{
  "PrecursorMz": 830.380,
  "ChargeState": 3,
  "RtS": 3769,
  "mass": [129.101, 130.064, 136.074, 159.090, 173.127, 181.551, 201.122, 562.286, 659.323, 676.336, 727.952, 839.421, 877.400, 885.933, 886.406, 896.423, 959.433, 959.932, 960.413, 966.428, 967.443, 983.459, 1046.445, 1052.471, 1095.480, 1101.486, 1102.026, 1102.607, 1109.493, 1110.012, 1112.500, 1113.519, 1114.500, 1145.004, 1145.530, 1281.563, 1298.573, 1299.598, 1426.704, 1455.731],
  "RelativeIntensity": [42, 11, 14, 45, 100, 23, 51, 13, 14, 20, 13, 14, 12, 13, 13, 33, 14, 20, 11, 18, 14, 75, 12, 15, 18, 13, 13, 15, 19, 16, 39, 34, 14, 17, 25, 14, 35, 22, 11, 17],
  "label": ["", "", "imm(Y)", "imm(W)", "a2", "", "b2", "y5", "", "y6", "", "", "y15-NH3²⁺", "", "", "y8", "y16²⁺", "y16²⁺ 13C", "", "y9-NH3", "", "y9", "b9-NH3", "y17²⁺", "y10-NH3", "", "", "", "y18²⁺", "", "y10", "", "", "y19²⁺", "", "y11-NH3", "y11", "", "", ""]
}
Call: SLANWM[Oxidation]C[Carbamidomethyl]LAKWESGYNTRATN 0.99
Modified residues: oxidation on M6 and carbamidomethylation on C7
Theoretical neutral mass: 2488.1264 Da
Explained intensity: 63%
Backbone bonds with an ion: 10 of 20
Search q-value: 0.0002
Protein: Lysozyme C (LYZ, P61626)
Observed mass: 2488.118 Da
Order not shown by the fragments: S1-L2, M6-K10, G14-Y15, T17-N21

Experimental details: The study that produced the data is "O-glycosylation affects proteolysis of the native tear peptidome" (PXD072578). Biological source: Homo sapiens. Sample conditions: material: tear fluid; extract: endogenous peptides (10 kDa filtrate). Which protease was used? None; the peptides were measured undigested. The spectra come from Orbitrap Eclipse, and fragmentation was by HCD.